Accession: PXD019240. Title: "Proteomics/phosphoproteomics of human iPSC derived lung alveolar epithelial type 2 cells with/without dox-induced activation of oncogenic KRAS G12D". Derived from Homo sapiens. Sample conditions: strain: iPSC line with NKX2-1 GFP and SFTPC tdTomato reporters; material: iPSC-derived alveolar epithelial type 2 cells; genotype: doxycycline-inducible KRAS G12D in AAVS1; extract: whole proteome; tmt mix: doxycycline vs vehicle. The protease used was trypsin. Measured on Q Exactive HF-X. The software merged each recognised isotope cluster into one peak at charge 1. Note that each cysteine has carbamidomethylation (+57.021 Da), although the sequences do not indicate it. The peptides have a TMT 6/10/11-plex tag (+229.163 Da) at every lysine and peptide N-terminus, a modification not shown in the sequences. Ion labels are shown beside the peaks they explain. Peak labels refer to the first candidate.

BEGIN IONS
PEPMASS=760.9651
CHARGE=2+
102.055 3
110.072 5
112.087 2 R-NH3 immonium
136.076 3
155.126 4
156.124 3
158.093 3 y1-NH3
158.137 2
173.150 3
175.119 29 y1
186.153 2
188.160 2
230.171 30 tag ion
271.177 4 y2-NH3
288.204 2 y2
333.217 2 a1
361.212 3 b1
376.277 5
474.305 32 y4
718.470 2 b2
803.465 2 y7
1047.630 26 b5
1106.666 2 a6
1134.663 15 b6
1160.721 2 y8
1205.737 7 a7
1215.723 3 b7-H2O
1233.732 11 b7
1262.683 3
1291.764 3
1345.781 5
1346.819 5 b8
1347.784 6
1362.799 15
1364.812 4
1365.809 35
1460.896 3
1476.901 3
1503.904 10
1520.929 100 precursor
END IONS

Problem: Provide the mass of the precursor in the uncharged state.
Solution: 1519.916 Da = 2 × (m/z − 1.00728).

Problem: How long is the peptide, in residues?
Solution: Peptide length = 9 residues.

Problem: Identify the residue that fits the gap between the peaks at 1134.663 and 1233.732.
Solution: Spacing 99.069 -> valine (V), residue mass 99.068.

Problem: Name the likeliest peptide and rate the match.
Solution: MKLTDSVLR
Confidence: firm
Could also be: n/a